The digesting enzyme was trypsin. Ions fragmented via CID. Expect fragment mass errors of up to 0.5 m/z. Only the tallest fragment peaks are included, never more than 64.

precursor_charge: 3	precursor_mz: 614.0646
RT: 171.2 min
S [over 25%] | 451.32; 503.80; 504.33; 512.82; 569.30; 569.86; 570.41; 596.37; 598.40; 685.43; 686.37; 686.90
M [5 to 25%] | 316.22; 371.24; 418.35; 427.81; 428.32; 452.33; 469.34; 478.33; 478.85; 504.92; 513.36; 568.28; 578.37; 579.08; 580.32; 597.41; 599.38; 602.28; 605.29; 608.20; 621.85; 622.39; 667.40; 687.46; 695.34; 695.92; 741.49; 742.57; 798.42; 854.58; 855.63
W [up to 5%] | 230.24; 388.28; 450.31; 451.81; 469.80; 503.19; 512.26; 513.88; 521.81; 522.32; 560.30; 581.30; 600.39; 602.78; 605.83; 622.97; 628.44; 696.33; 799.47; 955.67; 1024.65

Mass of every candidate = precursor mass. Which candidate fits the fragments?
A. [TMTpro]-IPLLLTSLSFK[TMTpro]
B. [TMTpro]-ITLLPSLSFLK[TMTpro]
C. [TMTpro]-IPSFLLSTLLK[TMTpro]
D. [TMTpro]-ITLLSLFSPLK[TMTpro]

[TMTpro]-IPLLLTSLSFK[TMTpro], choice A. Tally of matched b and y ions: 9 for A, 4 for B, 3 for C and 4 for D.

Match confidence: near certain
Matched peaks: y1 451.32 | y2 598.40 | y3 685.43 | y4 798.42 | b1 418.35 | b3 628.44 | b4 741.49 | b5 854.58 | b5²⁺ 427.81 | b6 955.67 | b6²⁺ 478.33 | b7²⁺ 521.81 | b8²⁺ 578.37 | b9²⁺ 622.39 | b10²⁺ 695.34 | y3-H2O 667.40 | b6-H2O²⁺ 469.34 | b7-H2O 1024.65 | b7-H2O²⁺ 512.82 | b8-H2O²⁺ 569.30 | precursor-H2O³⁺ 608.20 | y2 isotope 599.38 | b4 isotope 742.57 | y4 isotope 799.47 | b5 isotope 855.63